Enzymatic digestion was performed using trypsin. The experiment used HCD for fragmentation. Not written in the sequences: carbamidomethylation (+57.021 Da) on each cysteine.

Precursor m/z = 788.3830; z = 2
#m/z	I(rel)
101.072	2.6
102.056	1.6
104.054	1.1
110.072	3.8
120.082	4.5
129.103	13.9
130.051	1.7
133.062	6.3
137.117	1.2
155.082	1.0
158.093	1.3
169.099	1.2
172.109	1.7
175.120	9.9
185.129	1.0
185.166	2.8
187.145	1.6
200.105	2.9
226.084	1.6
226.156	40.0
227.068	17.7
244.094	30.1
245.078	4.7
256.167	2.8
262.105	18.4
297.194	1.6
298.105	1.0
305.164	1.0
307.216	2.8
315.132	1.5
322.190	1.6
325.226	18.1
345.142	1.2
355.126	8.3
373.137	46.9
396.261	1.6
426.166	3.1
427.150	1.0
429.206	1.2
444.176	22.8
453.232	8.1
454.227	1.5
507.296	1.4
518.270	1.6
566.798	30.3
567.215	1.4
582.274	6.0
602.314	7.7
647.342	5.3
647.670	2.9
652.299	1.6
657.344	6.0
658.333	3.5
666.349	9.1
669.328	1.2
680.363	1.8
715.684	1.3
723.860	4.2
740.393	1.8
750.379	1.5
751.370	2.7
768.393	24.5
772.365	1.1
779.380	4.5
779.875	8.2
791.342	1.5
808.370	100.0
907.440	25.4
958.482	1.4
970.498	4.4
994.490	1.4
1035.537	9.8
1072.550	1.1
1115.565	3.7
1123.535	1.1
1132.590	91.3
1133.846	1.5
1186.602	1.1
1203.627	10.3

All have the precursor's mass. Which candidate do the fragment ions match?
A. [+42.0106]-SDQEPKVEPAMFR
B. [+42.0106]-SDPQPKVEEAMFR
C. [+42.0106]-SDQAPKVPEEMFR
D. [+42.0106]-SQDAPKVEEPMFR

Answer: C, [+42.0106]-SDQAPKVPEEMFR. The counts of b and y ions that match are 11 for A, 8 for B, 23 for C and 19 for D.

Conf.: 0.99
Ion assignments:
m/z 808.37: y6
m/z 1132.59: y9
m/z 373.14: b3
m/z 226.16: int PK
m/z 566.80: y9(2+)
m/z 244.09: int DQ
m/z 907.44: y7
m/z 768.39: b7
m/z 444.18: b4
m/z 325.23: int PKV
m/z 227.07: b2-H2O
m/z 1203.63: y10
m/z 175.12: y1
m/z 1035.54: y8
m/z 666.35: y11(2+)
m/z 355.13: b3-H2O
m/z 779.88: p-NH3(2+)
m/z 453.23: y3
m/z 602.31: y10(2+)
m/z 582.27: y4
m/z 657.34: y11-H2O(2+)
m/z 245.08: b2
m/z 779.38: p-H2O(2+)
m/z 120.08: imm. F
m/z 723.86: y12(2+)
m/z 1115.57: y9-NH3
m/z 426.17: b4-H2O
m/z 200.11: int QA
m/z 751.37: b7-NH3
m/z 101.07: imm. Q
m/z 740.39: a7
m/z 680.36: int PKVPEE
m/z 130.05: b1
m/z 172.11: int QA-CO
m/z 396.26: int APKV
m/z 297.19: int APK
m/z 322.19: y2
m/z 518.27: y8(2+)
m/z 102.06: a1
m/z 652.30: b6-NH3
m/z 791.34: y6-NH3
m/z 315.13: int DQA
m/z 454.23: y7(2+)
m/z 750.38: b7-H2O
m/z 994.49: b9
m/z 158.09: y1-NH3
m/z 345.14: a3
m/z 669.33: b6
m/z 169.10: int AP
m/z 1186.60: y10-NH3
m/z 104.05: imm. M
m/z 1123.54: b10
m/z 427.15: b4-NH3
m/z 305.16: y2-NH3